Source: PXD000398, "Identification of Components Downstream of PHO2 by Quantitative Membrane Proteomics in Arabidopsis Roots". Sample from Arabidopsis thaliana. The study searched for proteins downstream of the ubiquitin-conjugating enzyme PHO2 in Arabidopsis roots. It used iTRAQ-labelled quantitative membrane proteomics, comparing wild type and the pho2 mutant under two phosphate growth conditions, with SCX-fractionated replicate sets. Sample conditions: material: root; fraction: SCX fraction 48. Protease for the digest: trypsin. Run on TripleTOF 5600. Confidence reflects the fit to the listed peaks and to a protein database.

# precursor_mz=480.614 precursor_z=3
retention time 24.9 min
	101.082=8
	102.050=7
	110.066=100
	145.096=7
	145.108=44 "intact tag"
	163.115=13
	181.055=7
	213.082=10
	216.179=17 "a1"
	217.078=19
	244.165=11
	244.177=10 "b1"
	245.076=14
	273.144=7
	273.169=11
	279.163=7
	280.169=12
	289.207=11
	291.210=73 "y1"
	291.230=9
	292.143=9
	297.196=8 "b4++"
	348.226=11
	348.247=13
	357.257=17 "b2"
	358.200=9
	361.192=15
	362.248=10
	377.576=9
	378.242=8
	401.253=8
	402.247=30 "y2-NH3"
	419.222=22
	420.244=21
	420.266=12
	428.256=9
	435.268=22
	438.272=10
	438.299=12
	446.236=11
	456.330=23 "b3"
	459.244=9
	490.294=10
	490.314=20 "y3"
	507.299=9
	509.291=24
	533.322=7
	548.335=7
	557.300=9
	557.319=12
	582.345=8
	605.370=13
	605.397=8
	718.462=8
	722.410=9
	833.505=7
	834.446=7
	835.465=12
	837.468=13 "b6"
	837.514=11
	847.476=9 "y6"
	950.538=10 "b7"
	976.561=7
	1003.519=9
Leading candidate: (+144.10)-VIVHEDIAQK(+144.10) [0.90]
Molecular formula: C59[13C]6H110N16[15N]2O18
Bond coverage: 7 of 9
Measured neutral mass: 1438.820 Da
Stretches of unproven order: E5-D6, A8-Q9